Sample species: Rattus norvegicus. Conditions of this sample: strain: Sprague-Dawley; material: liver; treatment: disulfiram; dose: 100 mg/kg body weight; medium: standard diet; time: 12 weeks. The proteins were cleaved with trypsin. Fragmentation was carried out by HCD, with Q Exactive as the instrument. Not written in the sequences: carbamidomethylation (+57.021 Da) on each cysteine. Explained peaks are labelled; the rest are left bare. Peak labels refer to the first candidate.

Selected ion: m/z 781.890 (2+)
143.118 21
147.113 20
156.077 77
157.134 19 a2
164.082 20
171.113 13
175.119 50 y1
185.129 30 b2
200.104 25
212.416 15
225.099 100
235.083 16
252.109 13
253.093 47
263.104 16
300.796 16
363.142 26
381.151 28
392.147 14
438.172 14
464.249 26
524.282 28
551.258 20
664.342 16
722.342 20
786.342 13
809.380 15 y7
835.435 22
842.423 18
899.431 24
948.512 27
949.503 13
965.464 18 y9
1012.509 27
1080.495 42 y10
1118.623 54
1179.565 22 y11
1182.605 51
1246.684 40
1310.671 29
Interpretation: ALAQVDGVADFSVDR
ID confidence: probable
Chemical formula: C67H107N19O24 | Monoisotopic mass: 1561.7736 Da | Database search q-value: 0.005 | Source protein: Oxygen-dependent coproporphyrinogen-III oxidase, mitochondrial (Cpox, Q3B7D0) | Position in protein: 155-169 | Precursor neutral mass: 1561.765 Da | Order not shown by the fragments: A1-L2, A3-Q4, G7-V8, A9-D14
Apparently also in the isolation window: NHQGLLLM[+15.9949]DTTFR, charge 2, m/z 781.39; its peaks: 252.109 -> b2; 524.282 -> y4; 786.342 -> y6; 899.431 -> y7; 1012.509 -> y8; 1310.671 -> y11